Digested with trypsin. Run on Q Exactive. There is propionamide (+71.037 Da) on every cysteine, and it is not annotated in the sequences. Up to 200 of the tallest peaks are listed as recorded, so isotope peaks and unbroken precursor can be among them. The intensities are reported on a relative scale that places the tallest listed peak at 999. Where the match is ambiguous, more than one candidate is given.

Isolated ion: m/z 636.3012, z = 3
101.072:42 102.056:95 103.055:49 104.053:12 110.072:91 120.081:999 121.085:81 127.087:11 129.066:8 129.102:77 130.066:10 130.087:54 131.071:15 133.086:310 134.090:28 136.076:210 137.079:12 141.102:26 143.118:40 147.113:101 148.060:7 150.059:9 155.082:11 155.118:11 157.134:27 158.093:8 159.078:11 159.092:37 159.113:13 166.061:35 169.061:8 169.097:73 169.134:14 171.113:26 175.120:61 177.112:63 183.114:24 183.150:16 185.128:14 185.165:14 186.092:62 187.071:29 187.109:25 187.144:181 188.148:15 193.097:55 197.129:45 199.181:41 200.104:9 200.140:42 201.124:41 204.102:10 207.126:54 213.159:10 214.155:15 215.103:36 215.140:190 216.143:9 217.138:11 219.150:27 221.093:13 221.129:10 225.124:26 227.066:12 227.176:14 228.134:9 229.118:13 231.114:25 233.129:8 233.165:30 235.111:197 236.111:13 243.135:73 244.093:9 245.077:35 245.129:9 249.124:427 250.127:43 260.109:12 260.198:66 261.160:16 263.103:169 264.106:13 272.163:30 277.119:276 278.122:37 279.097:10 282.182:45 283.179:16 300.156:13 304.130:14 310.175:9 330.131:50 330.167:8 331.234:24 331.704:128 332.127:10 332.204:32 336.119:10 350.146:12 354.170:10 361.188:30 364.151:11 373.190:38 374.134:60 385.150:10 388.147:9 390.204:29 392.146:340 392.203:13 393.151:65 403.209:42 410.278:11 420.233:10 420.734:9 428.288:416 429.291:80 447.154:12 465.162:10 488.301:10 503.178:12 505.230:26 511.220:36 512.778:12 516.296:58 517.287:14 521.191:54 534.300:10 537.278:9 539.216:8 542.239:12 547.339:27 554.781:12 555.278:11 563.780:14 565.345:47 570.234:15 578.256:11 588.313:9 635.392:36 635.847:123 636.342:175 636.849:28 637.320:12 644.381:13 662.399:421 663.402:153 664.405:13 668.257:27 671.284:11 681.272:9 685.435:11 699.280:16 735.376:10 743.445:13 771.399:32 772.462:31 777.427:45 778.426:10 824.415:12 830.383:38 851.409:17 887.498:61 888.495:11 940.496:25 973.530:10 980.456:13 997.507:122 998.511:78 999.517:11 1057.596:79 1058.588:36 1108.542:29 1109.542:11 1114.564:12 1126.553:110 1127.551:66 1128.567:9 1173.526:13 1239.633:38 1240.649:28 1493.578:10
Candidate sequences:
1. FEDFEIEGYDPHPAIK: 99%
Chemical formula: C89H123N19O28 | Precursor error: +1.7 ppm | Bond coverage: 14 of 15 | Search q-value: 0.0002 | Neutral mass: 1905.882 Da | Order not fixed by the main ion series: F1-E2
Assigned peaks:
147.113: y1
260.198: y2
331.234: y3
428.288: y4
565.345: y5
283.179: y5 2+
662.399: y6
331.704: y6 2+
777.427: y7
940.496: y8
997.507: y9
1126.553: y10
563.780: y10 2+
1239.633: y11
277.119: b2
392.146: b3
539.216: b4
668.257: b5
129.102: y1-H2O
130.087: y1-NH3
410.278: y4-H2O
1108.542: y10-H2O
554.781: y10-H2O 2+
374.134: b3-H2O
249.124: a2
364.151: a3
511.220: a4
141.102: int(PA-CO)
157.134: int(AI-CO)
159.078: int(EG-CO)
169.061: int(EG-H2O)
169.097: int(PA)
185.128: int(AI)
187.071: int(EG)
193.097: int(GY-CO)
215.140: int(EI-CO)
221.093: int(GY)
225.124: int(EI-H2O)
227.066: int(ED-H2O)
243.135: int(EI)
245.077: int(ED)
263.103: int(DF)
279.097: int(YD)
282.182: int(PAI)
300.156: int(IEG)
336.119: int(GYD)
350.146: int(DPH)
390.204: int(FEI)
403.209: int(PHPA)
465.162: int(EGYD)
505.230: int(DFEI)
516.296: int(PHPAI)
521.191: int(EDFE)
102.056: imm. E
110.072: imm. H
120.081: imm. F
136.076: imm. Y
121.085: imm. F isotope
137.079: imm. Y isotope
216.143: int(EI-CO) isotope
250.127: a2 isotope
264.106: int(DF) isotope
278.122: b2 isotope
332.204: y6 2+ isotope
393.151: b3 isotope
429.291: y4 isotope
555.278: y10-H2O 2+ isotope
663.402: y6 isotope
664.405: y6 2nd isotope
778.426: y7 isotope
998.511: y9 isotope
999.517: y9 2nd isotope
1109.542: y10-H2O isotope
1127.551: y10 isotope